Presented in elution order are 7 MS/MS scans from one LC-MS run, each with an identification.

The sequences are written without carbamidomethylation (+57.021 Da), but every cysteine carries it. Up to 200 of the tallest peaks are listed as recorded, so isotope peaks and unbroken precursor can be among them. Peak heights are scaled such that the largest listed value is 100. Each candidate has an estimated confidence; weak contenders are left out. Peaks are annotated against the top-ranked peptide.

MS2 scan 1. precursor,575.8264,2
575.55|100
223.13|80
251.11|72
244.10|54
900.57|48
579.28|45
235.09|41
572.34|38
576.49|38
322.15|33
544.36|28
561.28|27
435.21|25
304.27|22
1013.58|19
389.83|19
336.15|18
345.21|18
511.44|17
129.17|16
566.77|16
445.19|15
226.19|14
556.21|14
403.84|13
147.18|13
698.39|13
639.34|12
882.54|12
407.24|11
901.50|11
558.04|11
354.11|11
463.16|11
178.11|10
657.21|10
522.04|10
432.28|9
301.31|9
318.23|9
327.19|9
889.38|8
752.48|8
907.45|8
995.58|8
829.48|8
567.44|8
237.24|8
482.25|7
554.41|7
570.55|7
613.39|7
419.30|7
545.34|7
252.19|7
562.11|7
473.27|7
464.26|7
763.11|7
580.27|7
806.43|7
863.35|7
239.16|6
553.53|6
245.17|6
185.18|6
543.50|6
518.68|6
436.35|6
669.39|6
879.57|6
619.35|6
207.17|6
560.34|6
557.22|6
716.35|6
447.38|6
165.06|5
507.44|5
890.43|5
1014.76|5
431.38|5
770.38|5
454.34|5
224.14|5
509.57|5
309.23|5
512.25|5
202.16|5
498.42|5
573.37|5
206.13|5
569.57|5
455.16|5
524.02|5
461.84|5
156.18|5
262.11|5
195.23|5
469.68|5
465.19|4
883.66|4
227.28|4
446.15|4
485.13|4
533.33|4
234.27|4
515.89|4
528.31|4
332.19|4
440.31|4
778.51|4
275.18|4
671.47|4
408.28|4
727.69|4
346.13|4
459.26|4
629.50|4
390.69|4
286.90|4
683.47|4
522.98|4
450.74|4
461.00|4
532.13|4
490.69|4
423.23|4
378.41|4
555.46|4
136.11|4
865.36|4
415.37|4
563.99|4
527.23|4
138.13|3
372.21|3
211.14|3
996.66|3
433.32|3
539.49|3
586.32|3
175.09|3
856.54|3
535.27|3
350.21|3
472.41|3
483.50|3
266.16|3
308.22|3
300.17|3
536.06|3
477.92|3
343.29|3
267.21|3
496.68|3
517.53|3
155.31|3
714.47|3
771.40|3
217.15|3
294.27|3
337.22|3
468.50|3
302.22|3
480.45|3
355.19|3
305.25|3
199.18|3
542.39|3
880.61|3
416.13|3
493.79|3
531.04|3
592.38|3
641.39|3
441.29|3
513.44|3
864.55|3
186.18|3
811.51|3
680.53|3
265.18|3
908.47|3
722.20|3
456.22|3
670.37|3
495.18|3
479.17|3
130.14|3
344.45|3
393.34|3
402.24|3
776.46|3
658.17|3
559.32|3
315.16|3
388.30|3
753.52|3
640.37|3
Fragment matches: 147.18 y1 +K, 244.10 y2 +P, 345.21 y3 +T, 482.25 y4 +H, 579.28 y5 +P, 716.35 y6 +H, 829.48 y7 +L, 900.57 y8 +A, 1013.58 y9 +L, 251.11 b2 +HL, 322.15 b3 +A, 435.21 b4 +L, 572.34 b5 +H, 669.39 b6 +P, 806.43 b7 +H, 907.45 b8 +T, 226.19 y2-H2O, 327.19 y3-H2O, 995.58 y9-H2O, 889.38 b8-H2O, 223.13 a2, 407.24 a4, 566.77 prec-H2O²⁺, 436.35 b4+i, 573.37 b5+i, 580.27 y5+i, 670.37 b6+i, 890.43 b8-H2O+i, 901.50 y8+i, 908.47 b8+i, 996.66 y9-H2O+i, 1014.76 y9+i
Assignment: HLALHPHTPK (confidence 99%)
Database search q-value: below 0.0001; Taxon: Homo sapiens; Order not fixed by the main ion series: none

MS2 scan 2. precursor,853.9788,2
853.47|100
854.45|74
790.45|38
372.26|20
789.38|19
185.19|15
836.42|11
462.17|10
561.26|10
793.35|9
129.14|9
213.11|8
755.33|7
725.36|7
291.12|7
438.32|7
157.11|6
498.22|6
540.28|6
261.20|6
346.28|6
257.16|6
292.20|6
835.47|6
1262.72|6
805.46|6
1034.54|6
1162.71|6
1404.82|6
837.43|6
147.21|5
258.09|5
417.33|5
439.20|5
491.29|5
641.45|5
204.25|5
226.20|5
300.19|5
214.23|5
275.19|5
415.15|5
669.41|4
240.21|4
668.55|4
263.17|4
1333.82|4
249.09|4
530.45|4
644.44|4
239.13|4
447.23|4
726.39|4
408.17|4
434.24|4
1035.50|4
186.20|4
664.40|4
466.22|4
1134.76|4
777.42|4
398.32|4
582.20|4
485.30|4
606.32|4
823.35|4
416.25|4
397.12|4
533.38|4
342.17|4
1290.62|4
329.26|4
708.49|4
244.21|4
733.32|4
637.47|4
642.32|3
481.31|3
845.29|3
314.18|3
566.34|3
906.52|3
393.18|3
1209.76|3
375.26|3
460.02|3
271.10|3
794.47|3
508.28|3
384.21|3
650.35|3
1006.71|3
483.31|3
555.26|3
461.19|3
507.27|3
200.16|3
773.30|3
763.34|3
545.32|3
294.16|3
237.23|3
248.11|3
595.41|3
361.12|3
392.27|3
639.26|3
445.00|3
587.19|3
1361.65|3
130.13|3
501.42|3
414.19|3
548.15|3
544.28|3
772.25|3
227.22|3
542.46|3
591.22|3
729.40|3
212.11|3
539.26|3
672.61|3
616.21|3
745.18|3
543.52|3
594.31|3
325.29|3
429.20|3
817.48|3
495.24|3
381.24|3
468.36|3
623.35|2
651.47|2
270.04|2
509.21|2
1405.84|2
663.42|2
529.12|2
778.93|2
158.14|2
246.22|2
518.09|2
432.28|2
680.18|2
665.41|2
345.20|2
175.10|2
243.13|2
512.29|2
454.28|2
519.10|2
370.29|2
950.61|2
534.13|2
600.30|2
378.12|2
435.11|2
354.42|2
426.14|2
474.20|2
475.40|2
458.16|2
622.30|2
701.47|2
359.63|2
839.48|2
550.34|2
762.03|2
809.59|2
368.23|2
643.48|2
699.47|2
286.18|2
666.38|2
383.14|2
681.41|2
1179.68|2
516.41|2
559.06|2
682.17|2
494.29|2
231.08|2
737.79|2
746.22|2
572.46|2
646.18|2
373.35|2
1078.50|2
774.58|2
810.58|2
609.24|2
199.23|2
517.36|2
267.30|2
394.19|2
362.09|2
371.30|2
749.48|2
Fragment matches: 147.21 y1 +K, 275.19 y2 +Q, 346.28 y3 +A, 417.33 y4 +A, 545.32 y5 +Q, 508.28 y9²⁺, 1209.76 y11 +PP, 213.11 b2 +VI, 342.17 b3 +E, 498.22 b4 +R, 595.41 b5 +P, 805.46 b7 +PL, 906.52 b8 +T, 1034.54 b9 +Q, 1162.71 b10 +Q, 1290.62 b11 +Q, 1361.65 b12 +A, 257.16 y2-H2O, 481.31 b4-NH3, 185.19 a2, 314.18 a3, 664.40 a6, 1035.50 b9+i
Assignment: VIERPPLTQQQAAQK (confidence 99%)
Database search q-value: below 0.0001; Taxon: Homo sapiens; Order not fixed by the main ion series: V1-I2

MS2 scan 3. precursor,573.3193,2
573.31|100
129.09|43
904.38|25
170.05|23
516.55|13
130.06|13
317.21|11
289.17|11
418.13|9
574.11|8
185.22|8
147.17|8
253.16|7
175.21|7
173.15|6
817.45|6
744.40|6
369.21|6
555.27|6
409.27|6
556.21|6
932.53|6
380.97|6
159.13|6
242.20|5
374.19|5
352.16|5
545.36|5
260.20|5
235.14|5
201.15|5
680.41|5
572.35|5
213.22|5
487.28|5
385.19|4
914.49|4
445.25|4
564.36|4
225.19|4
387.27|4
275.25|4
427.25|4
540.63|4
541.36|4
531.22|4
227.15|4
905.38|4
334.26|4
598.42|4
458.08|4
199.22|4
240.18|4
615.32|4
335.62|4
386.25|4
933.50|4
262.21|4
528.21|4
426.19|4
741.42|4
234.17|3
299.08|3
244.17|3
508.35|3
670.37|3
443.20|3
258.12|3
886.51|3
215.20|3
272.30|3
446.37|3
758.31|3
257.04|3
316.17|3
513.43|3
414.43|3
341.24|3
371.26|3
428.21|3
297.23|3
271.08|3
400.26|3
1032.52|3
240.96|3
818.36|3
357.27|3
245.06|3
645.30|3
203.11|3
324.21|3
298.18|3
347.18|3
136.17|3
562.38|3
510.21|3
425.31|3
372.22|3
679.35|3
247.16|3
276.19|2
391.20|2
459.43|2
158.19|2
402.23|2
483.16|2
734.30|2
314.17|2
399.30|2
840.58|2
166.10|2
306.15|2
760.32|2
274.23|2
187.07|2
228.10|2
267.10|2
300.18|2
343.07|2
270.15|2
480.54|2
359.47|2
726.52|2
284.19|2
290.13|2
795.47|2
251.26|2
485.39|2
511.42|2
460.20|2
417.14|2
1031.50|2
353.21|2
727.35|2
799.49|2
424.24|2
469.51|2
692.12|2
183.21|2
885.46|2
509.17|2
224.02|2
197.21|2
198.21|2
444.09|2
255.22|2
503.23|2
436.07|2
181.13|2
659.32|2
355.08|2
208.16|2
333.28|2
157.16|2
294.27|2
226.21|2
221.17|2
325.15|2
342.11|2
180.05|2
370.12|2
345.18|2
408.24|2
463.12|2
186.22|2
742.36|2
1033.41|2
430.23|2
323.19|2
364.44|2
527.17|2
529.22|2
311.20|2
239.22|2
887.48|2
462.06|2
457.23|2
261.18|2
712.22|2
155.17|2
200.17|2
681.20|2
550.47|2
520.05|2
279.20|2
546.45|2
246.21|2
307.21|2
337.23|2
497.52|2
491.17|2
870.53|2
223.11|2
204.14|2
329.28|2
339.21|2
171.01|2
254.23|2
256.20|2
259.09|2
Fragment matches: 147.17 y1 +K, 260.20 y2 +L, 487.28 y4 +LN, 615.32 y5 +Q, 744.40 y6 +E, 904.38 y7 +C, 1032.52 y8 +K, 516.55 y8²⁺, 242.20 b2 +IK, 402.23 b3 +C, 531.22 b4 +E, 659.32 b5 +Q, 129.09 y1-H2O, 225.19 b2-NH3, 385.19 b3-NH3, 564.36 prec-H2O²⁺, 905.38 y7+i, 1033.41 y8+i
Assignment: IKCEQLNLK (confidence 99%)
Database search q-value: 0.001; Taxon: Homo sapiens; Order not fixed by the main ion series: L6-N7

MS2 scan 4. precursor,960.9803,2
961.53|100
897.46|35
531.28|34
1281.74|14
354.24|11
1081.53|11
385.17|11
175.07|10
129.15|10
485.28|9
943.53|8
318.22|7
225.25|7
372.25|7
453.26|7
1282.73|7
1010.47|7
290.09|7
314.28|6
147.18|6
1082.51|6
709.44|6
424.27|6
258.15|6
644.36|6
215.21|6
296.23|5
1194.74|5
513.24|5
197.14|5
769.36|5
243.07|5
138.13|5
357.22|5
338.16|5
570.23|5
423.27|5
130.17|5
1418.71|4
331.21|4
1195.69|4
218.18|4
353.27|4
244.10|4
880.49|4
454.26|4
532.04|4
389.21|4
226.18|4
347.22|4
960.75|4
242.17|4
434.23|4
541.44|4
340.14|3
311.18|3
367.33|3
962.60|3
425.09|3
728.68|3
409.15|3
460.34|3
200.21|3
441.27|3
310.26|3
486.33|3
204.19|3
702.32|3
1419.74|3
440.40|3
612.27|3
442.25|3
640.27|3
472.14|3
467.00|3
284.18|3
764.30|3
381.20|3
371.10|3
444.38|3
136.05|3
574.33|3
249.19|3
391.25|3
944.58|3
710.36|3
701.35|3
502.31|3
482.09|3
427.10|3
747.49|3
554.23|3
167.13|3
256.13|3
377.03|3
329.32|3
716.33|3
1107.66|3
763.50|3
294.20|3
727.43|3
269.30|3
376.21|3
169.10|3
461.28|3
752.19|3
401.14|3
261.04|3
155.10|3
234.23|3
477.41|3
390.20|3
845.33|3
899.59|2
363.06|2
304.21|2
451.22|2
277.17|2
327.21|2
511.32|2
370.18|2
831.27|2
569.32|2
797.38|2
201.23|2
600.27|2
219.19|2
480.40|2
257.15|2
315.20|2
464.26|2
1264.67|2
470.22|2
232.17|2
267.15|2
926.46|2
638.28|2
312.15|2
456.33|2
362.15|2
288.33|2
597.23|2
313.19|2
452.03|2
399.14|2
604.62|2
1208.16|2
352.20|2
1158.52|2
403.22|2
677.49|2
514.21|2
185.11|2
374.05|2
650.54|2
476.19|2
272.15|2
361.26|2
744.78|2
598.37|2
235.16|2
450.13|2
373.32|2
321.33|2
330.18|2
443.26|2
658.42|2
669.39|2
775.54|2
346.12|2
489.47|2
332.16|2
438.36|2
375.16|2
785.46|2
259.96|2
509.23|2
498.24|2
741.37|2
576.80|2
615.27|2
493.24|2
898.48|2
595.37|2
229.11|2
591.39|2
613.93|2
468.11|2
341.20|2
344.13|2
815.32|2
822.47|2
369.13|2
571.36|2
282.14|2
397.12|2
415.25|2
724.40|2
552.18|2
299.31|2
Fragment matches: 175.07 y1 +R, 304.21 y2 +E, 441.27 y3 +H, 554.23 y4 +L, 769.36 y6 +NT, 897.46 y7 +Q, 1010.47 y8 +L, 1081.53 y9 +A, 541.44 y9²⁺, 1194.74 y10 +L, 1281.74 y11 +S, 1418.71 y12 +H, 243.07 b2 +EL, 372.25 b3 +E, 640.27 b5 +MH, 638.28 y5-NH3, 1264.67 y11-NH3, 354.24 b3-H2O, 485.28 b4-H2O, 215.21 a2, 344.13 a3, 612.27 a5, 373.32 b3+i, 486.33 b4-H2O+i, 898.48 y7+i, 1082.51 y9+i, 1195.69 y10+i, 1282.73 y11+i, 1419.74 y12+i
Assignment: ELEMHSLALQNTLHER (confidence 99%)
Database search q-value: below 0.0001; Taxon: Homo sapiens; Order not fixed by the main ion series: E1-L2, N11-T12

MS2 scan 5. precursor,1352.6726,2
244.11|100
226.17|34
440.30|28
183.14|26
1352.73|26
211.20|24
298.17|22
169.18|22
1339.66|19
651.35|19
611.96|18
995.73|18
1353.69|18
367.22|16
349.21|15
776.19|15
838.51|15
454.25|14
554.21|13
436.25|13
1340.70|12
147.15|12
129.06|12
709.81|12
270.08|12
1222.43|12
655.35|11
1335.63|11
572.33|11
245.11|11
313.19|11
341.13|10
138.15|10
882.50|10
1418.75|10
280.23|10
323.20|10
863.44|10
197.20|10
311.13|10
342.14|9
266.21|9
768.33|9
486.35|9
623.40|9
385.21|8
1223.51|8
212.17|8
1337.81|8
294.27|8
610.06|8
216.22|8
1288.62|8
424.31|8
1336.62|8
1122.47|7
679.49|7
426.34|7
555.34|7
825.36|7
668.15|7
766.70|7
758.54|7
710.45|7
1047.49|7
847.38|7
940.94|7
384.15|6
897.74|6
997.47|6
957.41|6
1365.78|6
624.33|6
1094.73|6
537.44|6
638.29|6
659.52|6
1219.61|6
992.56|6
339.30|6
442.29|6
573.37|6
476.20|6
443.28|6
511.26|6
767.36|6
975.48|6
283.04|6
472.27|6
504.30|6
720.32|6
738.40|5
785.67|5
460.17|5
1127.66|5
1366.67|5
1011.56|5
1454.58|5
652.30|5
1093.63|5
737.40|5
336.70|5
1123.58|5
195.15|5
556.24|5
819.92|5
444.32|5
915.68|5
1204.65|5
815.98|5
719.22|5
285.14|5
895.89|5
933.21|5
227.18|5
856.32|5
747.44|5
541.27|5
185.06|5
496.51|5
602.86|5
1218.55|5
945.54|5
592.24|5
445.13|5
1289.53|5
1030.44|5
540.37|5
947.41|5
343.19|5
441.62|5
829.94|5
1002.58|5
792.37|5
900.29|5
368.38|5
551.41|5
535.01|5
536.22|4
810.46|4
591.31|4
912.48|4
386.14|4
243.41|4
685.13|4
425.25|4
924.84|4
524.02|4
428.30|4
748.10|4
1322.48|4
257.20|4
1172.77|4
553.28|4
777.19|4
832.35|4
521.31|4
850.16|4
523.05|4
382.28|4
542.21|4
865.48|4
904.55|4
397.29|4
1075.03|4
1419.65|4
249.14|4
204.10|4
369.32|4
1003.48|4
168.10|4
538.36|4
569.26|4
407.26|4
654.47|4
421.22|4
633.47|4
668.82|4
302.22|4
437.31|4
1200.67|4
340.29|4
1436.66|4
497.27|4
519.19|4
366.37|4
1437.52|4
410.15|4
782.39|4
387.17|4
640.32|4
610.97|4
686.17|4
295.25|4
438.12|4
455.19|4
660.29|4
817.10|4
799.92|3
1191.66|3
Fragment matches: 147.15 y1 +K, 440.30 y4 +PVP, 554.21 y5 +N, 655.35 y6 +T, 768.33 y7 +I, 1127.66 y10 +ETE, 1339.66 y12 +PD, 995.73 y18²⁺, 341.13 b4, 454.25 b5 +L, 541.27 b6 +S, 1218.55 b13, 129.06 y1-H2O, 638.29 y6-NH3, 323.20 b4-H2O, 436.25 b5-H2O, 313.19 a4, 226.17 y2-H2O or b3-H2O, 244.11 y2 or b3, 437.31 b5-H2O+i, 455.19 b5+i, 1340.70 y12+i
Assignment: GSVPLSSSPPATHFPDETEITNPVPK (confidence 99%)
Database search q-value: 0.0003; Taxon: Homo sapiens; Order not fixed by the main ion series: G1-P4, P9-H13, P15-D16, E17-E19, P23-P25

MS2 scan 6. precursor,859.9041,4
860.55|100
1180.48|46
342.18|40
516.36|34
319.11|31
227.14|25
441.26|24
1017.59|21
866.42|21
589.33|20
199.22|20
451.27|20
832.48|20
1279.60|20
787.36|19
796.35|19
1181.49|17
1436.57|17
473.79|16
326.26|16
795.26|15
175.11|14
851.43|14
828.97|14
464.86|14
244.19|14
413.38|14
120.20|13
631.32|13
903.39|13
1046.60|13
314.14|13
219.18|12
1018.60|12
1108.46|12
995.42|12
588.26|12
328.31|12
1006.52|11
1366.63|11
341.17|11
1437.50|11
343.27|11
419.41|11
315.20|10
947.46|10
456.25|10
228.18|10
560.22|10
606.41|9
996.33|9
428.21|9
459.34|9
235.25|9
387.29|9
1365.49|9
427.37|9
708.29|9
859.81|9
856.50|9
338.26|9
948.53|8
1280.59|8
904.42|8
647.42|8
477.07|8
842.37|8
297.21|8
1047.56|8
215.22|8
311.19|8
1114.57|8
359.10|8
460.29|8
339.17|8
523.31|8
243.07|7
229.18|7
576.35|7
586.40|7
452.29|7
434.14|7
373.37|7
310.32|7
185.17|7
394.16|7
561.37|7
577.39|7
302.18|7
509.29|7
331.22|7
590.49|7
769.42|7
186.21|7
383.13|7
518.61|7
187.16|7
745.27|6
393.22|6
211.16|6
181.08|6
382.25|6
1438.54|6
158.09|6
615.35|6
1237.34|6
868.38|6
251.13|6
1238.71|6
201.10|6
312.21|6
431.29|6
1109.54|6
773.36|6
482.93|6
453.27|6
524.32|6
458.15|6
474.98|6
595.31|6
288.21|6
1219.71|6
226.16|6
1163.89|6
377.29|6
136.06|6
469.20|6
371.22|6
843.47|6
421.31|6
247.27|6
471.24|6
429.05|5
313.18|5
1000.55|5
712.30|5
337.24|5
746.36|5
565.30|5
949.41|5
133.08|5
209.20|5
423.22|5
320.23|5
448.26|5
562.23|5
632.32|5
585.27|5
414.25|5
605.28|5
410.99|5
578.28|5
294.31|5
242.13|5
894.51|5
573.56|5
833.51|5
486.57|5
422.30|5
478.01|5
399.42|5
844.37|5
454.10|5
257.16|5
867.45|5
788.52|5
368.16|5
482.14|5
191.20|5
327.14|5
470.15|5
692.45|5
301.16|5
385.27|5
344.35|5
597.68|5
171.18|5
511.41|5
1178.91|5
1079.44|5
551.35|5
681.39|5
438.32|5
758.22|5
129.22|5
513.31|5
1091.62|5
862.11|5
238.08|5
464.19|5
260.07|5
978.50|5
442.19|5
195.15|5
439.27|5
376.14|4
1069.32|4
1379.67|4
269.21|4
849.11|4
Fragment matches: 175.11 y1 +R, 319.11 y3 +GS, 434.14 y4 +D, 708.29 y6 +NC, 795.26 y7 +S, 866.42 y8 +A, 995.42 y9 +E, 1108.46 y10 +L, 1365.49 y12 +QE, 1436.57 y13 +A, 1006.52 y18²⁺, 257.16 b3 +QGA, 469.20 b5 +VL, 606.41 b6 +H, 301.16 y3-H2O, 451.27 b5-H2O, 588.26 b6-H2O, 589.33 b6-NH3, 947.46 b9-NH3, 441.26 a5, 787.36 b8-NH3 or y14²⁺, 590.49 b6-NH3+i, 867.45 y8+i, 996.33 y9+i, 1109.54 y10+i, 1437.50 y13+i
Assignment: QGAVLHPTCVFAGSPEVLHAQELEASNCDGSR (confidence 90%)
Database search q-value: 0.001; Taxon: Homo sapiens; Order not fixed by the main ion series: Q1-A3, V4-L5, P7-S14, P15-H19, Q21-E22, N27-C28, G30-S31

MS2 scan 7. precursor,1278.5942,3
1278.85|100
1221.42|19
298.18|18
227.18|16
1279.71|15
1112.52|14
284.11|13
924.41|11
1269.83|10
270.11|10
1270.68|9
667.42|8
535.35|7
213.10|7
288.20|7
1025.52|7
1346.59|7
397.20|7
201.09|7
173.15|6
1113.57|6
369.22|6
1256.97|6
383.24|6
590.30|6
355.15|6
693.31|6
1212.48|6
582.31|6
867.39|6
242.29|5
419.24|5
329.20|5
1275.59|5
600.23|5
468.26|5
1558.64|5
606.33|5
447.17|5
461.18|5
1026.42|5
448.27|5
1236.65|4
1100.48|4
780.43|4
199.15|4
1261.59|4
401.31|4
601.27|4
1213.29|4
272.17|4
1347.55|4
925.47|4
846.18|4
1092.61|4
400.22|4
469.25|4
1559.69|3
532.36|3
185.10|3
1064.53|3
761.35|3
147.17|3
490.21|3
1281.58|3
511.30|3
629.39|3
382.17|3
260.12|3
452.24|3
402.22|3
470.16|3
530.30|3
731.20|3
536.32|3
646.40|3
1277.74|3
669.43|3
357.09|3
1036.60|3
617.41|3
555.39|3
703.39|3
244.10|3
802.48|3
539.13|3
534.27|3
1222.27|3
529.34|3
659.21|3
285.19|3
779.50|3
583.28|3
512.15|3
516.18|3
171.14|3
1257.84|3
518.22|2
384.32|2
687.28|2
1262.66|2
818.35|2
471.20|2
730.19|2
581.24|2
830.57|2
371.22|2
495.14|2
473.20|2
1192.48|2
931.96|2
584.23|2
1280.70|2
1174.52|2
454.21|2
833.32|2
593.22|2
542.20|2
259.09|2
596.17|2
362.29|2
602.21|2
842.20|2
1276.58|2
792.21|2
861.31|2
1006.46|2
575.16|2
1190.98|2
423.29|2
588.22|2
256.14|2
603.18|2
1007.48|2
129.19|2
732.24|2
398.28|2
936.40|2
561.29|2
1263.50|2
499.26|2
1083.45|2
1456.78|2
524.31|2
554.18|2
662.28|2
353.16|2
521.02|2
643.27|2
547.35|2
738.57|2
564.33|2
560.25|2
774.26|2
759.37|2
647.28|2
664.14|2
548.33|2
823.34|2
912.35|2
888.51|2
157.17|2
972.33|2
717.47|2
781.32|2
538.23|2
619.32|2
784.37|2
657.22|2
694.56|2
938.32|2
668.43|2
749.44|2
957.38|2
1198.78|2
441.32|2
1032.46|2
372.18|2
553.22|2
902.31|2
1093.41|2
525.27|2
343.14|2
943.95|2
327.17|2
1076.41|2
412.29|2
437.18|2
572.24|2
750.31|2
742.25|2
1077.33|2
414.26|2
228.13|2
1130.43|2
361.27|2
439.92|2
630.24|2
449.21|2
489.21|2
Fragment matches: 147.17 y1 +K, 361.27 y3 +TL, 448.27 y4 +S, 535.35 y5 +S, 606.33 y6 +A, 693.31 y7 +S, 780.43 y8 +S, 867.39 y9 +S, 924.41 y10 +G, 1025.52 y11 +T, 1112.52 y12 +S, 1275.59 y13 +Y, 1346.59 y14 +A, 1558.64 y16 +PD, 201.09 b2 +SL, 288.20 b3 +S, 401.31 b4 +L, 529.34 b5 +Q, 600.23 b6 +A, 687.28 b7 +S, 802.48 b8 +D, 1064.53 b10 +FD, 1192.48 b12 +GA, 270.11 b3-H2O, 383.24 b4-H2O, 511.30 b5-H2O, 582.31 b6-H2O, 784.37 b8-H2O, 1174.52 b12-H2O, 1261.59 b13-H2O, 173.15 a2, 449.21 y4+i, 536.32 y5+i, 781.32 y8+i, 925.47 y10+i, 1026.42 y11+i, 1113.57 y12+i, 1262.66 b13-H2O+i, 1276.58 y13+i, 1347.55 y14+i, 1559.69 y16+i
Assignment: SLSLQASDFDGASSSGNPEAVALAPDAYSTGSSSASSTLK (confidence 99%)
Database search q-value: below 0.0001; Taxon: Homo sapiens; Order not fixed by the main ion series: S1-L2, F9-D10, G11-A12, S13-A24, P25-D26, T38-L39

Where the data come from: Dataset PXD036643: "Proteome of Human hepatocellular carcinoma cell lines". The origin of the sample is Homo sapiens. Sample details: run type: fraction series; strain: HCCLM3; material: cultured cells; health: hepatocellular carcinoma; medium: DMEM with 10% fetal bovine serum; extract: whole-cell lysate tryptic peptides, high-pH reversed-phase fractionated; fraction: 4. The protease here was trypsin. Precursors were fragmented using HCD; instrument: Q Exactive HF. MS2 resolution: low (0.5 m/z tolerance).